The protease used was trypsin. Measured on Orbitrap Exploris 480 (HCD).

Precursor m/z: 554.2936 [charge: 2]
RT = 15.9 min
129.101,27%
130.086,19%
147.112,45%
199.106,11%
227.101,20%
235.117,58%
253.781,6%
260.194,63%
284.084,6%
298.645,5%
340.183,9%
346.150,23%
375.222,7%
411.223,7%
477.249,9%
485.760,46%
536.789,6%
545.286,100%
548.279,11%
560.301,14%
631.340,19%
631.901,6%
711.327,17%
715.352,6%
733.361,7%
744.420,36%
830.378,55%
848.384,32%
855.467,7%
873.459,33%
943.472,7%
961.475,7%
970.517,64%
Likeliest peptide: HPELAGQDLK
How sure: high, 99%
Elemental formula: C48H78N14O16; Precursor mass error: +0.6 ppm; Share of listed intensity explained: 93%; Bonds covered: 8 of 9; Order taken from the database: G6-Q7
Annotated peaks:
* 147.11 = y1
* 260.19 = y2
* 375.22 = y3
* 560.30 = y5
* 631.34 = y6
* 744.42 = y7
* 873.46 = y8
* 970.52 = y9
* 485.76 = y9^2+
* 235.12 = b2
* 477.25 = b4
* 548.28 = b5
* 733.36 = b7
* 848.38 = b8
* 961.48 = b9
* 129.10 = y1-H2O
* 130.09 = y1-NH3
* 346.15 = b3-H2O
* 715.35 = b7-H2O
* 830.38 = b8-H2O
* 943.47 = b9-H2O
* 545.29 = precursor-H2O^2+
* 199.11 = int(PE-CO)
* 227.10 = int(PE)
* 340.18 = int(PEL)
* 411.22 = int(PELA)